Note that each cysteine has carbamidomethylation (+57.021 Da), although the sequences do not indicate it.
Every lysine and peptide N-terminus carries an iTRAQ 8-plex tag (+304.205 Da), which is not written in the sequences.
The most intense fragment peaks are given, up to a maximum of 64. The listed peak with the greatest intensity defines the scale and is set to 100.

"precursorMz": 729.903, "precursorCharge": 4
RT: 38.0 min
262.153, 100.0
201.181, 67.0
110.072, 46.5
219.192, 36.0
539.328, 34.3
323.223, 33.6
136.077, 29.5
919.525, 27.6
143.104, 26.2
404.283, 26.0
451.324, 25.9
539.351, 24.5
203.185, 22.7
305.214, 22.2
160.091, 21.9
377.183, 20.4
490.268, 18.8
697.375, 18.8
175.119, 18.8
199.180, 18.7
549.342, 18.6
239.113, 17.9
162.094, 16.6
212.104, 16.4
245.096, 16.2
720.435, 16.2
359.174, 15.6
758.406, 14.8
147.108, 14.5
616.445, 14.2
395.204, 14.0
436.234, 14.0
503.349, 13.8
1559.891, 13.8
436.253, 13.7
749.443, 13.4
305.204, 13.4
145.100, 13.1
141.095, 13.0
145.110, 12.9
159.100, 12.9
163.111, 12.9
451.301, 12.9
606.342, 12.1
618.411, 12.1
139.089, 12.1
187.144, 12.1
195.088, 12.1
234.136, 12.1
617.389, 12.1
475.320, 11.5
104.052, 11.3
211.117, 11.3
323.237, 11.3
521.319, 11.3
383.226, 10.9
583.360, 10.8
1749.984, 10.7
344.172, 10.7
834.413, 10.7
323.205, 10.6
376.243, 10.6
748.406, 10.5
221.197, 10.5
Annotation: y5 (539.328) | imm. Y (136.077) | whole tag (305.214) | y1 (175.119) | b2 (549.342) | b1 (436.253) | imm. M (104.052)
Possible identities:
#1 MIPTKPM[+15.9949]VVETFSEYPPLGR | 0.60

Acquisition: The biological source of the sample is Oryza sativa. Proteogenomic meta-analysis re-searching nine public rice proteomics data sets against a database built from 29 RNA-Seq data sets plus official annotations, to find novel peptides that improve the rice genome annotation. No experimental groups are compared. Protein digestion was performed with trypsin.